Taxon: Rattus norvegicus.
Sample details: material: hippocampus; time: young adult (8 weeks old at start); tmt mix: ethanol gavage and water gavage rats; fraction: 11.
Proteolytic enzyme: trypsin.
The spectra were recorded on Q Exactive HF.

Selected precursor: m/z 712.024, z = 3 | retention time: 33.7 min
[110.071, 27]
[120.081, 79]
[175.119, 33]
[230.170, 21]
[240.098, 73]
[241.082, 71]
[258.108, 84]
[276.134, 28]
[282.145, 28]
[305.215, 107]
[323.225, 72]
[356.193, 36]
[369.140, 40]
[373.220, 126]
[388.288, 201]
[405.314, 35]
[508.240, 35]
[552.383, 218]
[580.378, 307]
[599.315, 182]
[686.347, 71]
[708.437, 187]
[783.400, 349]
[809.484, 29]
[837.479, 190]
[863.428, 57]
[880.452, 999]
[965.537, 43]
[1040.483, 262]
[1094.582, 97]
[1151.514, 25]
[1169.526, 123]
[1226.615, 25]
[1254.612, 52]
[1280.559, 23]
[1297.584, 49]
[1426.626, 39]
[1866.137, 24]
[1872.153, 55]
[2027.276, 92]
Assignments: 175.12 (y(1)), 373.22 (y(3)), 599.32 (y(5)), 686.35 (y(6)), 783.40 (y(7)), 880.45 (y(8)), 1040.48 (y(9)), 1169.53 (y(10)), 1297.58 (y(11)), 1426.63 (y(12)), 580.38 (b(2)), 708.44 (b(3)), 837.48 (b(4)), 965.54 (b(5)), 1094.58 (b(6)), 1254.61 (b(7)), 356.19 (y(3)-NH3), 863.43 (y(8)-NH3), 1151.51 (y(10)-H2O), 1280.56 (y(11)-NH3), 405.31 (a(1)), 552.38 (a(2)), 809.48 (a(4)), 1226.62 (a(7)), 240.10 (internal QE-H2O), 258.11 (internal QE), 276.13 (internal FQ), 282.15 (internal PPS), 508.24 (internal PPSPE), 120.08 (imm F), 305.22 (cleaved tag)
Suggested sequence: K(tmtpro)FQEQEC(cam)PPSPEPTR 95%
Modifications: a TMTpro tag on K1 and carbamidomethylation on C7; Formula: C86[13C]7H145N23[15N]2O30S; Explained intensity: 87%; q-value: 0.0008; Organism: Rattus norvegicus; Neutral mass: 2133.050 Da